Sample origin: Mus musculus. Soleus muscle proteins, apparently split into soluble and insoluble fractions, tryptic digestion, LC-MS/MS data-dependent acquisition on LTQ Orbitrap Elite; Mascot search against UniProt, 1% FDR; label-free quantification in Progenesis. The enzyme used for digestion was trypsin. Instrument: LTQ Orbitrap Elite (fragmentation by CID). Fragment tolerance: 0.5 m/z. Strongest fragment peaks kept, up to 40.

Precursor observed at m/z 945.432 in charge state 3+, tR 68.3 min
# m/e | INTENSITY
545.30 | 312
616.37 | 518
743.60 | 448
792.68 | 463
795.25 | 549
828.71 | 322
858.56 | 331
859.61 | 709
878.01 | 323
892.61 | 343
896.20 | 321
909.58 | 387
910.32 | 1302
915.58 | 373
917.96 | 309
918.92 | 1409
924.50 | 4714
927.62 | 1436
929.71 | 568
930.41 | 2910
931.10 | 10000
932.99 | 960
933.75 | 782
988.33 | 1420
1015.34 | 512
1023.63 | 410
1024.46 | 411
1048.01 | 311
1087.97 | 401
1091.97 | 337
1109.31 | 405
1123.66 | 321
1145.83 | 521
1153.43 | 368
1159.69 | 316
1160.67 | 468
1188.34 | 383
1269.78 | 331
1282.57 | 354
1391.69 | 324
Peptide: not identified
Measured neutral mass: 2833.274 Da